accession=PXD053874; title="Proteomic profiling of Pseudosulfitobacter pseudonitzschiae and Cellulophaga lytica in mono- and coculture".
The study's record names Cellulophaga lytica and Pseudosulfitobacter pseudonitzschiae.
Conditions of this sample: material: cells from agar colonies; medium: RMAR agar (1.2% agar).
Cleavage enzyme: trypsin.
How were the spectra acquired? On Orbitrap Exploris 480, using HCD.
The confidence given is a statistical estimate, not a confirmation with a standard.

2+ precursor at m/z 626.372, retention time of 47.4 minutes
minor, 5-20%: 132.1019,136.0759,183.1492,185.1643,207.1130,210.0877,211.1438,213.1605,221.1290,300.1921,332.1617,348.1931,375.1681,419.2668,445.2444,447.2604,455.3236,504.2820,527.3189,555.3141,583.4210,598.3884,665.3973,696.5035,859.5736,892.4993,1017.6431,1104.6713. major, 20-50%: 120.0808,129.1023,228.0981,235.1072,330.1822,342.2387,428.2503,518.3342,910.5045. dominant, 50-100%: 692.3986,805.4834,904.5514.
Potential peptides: {"FSIVLPSFLTK": 0.95}
PTMs: none
Chemical formula: C62H98N12O15
Theoretical neutral mass: 1250.7275 Da
Share of listed intensity explained: 60%
Bond coverage: 5 of 10
From protein: Lipoprotein (Celly_1111, F0RFJ2)
Position in protein: 39-49
Fragment assignments:
- 692.3986: y6
- 805.4834: y7
- 904.5514: y8
- 1017.6431: y9
- 1104.6713: y10
- 235.1072: b2
- 348.1931: b3
- 447.2604: b4
- 129.1023: y1-H2O
- 330.1822: b3-H2O
- 207.1130: a2
- 419.2668: a4
- 183.1492: internal LP-CO
- 185.1643: internal IV-CO
- 211.1438: internal LP
- 213.1605: internal IV
- 300.1921: internal SIV
- 332.1617: internal PSF
- 445.2444: internal LPSF
- 120.0808: Imm-F
Likely co-fragmented peptide: GSTFYIKLPII/2 at m/z 626.37, with y1 132.1019, y3 342.2387, y4 455.3236, y5 583.4210, y6 696.5035, b8 910.5045